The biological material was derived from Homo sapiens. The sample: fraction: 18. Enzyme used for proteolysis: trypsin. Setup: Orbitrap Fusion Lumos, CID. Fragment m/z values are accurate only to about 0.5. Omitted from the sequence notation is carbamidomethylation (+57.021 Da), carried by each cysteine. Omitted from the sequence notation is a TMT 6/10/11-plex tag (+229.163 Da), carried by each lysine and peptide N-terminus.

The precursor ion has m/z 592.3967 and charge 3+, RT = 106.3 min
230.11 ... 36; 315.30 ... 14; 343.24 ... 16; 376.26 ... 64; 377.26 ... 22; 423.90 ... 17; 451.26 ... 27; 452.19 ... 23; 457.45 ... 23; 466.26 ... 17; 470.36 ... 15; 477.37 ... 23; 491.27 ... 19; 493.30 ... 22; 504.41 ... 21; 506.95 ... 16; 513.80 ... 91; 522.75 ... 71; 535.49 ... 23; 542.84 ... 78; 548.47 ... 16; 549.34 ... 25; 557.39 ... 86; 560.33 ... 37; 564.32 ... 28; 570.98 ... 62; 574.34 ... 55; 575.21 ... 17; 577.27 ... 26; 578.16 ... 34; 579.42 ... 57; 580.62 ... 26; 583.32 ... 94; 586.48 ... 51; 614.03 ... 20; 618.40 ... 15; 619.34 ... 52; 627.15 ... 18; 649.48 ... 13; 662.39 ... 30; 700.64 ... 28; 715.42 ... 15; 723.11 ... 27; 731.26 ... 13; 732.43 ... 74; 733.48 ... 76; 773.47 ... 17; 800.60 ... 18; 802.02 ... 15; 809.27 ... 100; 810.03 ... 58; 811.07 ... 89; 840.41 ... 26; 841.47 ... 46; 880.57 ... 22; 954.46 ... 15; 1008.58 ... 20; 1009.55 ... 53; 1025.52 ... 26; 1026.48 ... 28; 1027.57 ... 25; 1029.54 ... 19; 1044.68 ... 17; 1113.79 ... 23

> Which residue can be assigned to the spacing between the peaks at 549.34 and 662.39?
Taking the difference yields 113.05, in agreement with leucine or isoleucine (L/I), residue mass 113.08.

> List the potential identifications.
TFALPGIIKK [99%]

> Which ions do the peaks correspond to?
376.26: y1, 377.26: y1 iso1, 423.90: y3 2+, 549.34: b3, 557.39: y6 2+, 586.48: parent-H2O 3+, 614.03: y7 2+, 649.48: y8 2+, 662.39: b4, 700.64: b9 2+, 715.42: y2-H2O, 723.11: y9 2+, 733.48: y2, 1113.79: y6

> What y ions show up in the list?
y1, y2, y3, y6, y7, y8 and y9.

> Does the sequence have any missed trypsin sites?
The peptide has 1, after K9.

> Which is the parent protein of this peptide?
F-BAR domain only protein 2 (FCHO2, Q0JRZ9), residues 289 to 298.